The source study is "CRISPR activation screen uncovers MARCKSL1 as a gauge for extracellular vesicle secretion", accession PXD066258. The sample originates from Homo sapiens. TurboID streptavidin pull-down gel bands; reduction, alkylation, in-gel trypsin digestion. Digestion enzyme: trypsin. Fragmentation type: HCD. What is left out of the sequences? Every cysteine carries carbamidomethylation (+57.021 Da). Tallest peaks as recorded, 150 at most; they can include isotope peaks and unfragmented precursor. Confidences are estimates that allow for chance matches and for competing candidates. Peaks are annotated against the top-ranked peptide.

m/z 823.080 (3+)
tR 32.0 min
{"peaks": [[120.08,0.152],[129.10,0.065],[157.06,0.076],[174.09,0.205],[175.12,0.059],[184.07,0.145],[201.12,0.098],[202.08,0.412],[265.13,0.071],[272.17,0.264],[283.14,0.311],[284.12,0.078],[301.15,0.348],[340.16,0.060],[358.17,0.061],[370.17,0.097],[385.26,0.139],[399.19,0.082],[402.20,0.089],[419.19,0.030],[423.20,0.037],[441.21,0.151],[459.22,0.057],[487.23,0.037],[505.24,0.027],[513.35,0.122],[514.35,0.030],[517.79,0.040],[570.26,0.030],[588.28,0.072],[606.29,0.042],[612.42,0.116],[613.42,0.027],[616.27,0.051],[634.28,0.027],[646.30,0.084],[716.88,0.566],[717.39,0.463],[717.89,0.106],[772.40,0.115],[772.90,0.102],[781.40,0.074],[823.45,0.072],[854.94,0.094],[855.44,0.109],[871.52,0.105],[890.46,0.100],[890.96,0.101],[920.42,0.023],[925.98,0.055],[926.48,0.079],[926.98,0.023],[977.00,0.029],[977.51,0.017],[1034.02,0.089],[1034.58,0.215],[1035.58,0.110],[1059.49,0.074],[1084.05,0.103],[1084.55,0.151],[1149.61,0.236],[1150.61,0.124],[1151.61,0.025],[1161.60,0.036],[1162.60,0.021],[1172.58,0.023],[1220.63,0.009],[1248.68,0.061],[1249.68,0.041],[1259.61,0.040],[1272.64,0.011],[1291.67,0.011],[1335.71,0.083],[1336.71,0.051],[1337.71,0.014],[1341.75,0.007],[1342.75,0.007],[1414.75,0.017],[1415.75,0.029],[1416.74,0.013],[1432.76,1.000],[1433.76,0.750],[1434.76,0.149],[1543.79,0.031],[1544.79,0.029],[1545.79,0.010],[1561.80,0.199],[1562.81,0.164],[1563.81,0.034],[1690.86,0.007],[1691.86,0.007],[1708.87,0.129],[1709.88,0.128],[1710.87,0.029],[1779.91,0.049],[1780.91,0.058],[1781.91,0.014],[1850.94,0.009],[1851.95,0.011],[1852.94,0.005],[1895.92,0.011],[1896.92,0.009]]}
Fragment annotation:
  175.12 y1
  272.17 y2
  385.26 y3
  513.35 y4
  612.42 y5
  871.52 y7
  1034.58 y8
  517.79 y8(2+)
  1149.61 y9
  1248.68 y10
  1335.71 y11
  1432.76 y12
  716.88 y12(2+)
  1561.80 y13
  781.40 y13(2+)
  1708.87 y14
  854.94 y14(2+)
  1779.91 y15
  890.46 y15(2+)
  1850.94 y16
  925.98 y16(2+)
  1084.05 y20(2+)
  202.08 b2
  301.15 b3
  402.20 b4
  459.22 b5
  1414.75 y12-H2O
  1415.75 y12-NH3
  1543.79 y13-H2O
  772.40 y13-H2O(2+)
  1690.86 y14-H2O
  184.07 b2-H2O
  283.14 b3-H2O
  284.12 b3-NH3
  441.21 b5-H2O
  174.09 a2
  201.12 internal VT
  399.19 internal PSVD
  419.19 internal AAFE
  120.08 imm. F
  514.35 y4+i
  613.42 y5+i
  717.39 y12(2+)+i
  717.89 y12(2+)+2i
  772.90 y13-H2O(2+)+i
  855.44 y14(2+)+i
  890.96 y15(2+)+i
  926.48 y16(2+)+i
  926.98 y16(2+)+2i
  1035.58 y8+i
  1084.55 y20(2+)+i
  1150.61 y9+i
  1151.61 y9+2i
  1249.68 y10+i
  1336.71 y11+i
  1337.71 y11+2i
  1433.76 y12+i
  1434.76 y12+2i
  1544.79 y13-H2O+i
  1545.79 y13-H2O+2i
  1562.81 y13+i
  1563.81 y13+2i
  1691.86 y14-H2O+i
  1709.88 y14+i
  1710.87 y14+2i
  1780.91 y15+i
  1781.91 y15+2i
  1851.95 y16+i
Putative IDs:
- NSVTGGTAAFEPSVDYCVVKIPR, 99%
Calculated mass: 2466.2213 Da
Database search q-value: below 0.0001
Protein match: Multifunctional protein CAD (CAD, P27708)
Organism: Homo sapiens
Stretches of unproven order: N1-S2, G6-T7, C17-V18